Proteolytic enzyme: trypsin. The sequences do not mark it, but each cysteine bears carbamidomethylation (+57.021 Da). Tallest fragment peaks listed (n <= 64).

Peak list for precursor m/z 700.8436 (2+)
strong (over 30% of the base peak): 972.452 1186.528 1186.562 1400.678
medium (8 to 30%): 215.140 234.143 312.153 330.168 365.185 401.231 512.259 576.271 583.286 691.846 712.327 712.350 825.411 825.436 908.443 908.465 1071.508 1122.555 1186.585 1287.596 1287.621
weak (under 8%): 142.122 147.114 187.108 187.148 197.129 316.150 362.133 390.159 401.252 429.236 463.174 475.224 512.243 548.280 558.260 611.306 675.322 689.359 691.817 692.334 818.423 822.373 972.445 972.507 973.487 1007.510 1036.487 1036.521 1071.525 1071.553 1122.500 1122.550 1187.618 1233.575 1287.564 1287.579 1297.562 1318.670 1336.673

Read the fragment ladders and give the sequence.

The precursor appears at m/z 700.8436 with charge 2+; its neutral mass is 1399.673 Da.

Starting from water plus a proton (19.018), the y series reads from the C-terminus:
y1 147.114: +128.096 = K
y2 234.143: +87.029 = S
y3 365.185: +131.042 = M
y4 512.259: +147.074 = F
y5 583.286: +71.027 = A
y6 712.327: +129.041 = E
y7 825.411: +113.084 = L/I
y8 972.452: +147.041 = M(+15.99)
y9 1071.525: +99.073 = V
y10 1186.562: +115.037 = D
y11 1287.596: +101.034 = T
End of the y ladder to MH+: 113.08 = L/I

From the N-terminus, the b series, with one proton (1.007) as its origin:
b2 215.140: +214.133 = a gap, perhaps L/I + T
b3 330.168: +115.028 = D
b4 429.236: +99.068 = V
b5 576.271: +147.035 = M(+15.99)
b6 689.359: +113.088 = L/I
b 1036.487: +347.128 = an open gap
Remainder from the last b ion to MH+ minus water: 346.18 = an open gap

The sequence assigned to this spectrum is LTDVM[+15.9949]LEAFMSK, and its computed mass is 1399.673 Da. Note that the steps do not separate L from I.

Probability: 0.99
Peak identities: 147.114 -> y1, 187.148 -> a2, 197.129 -> b2-H2O, 215.140 -> b2, 234.143 -> y2, 312.153 -> b3-H2O, 316.150 -> int(TDV), 330.168 -> b3, 365.185 -> y3, 429.236 -> b4, 475.224 -> int(DVM[+15.9949]L), 512.259 -> y4, 548.280 -> a5, 558.260 -> b5-H2O, 576.271 -> b5, 583.286 -> y5, 689.359 -> b6, 691.846 -> precursor-H2O^2+, 692.334 -> precursor-NH3^2+, 712.327 -> y6, 825.411 -> y7, 825.436 -> b8-CH4SO, 972.452 -> y8, 972.507 -> b9-CH4SO, 1036.487 -> b9, 1071.525 -> y9, 1122.555 -> y10-CH4SO, 1186.562 -> y10, 1287.596 -> y11, 1400.678 -> precursor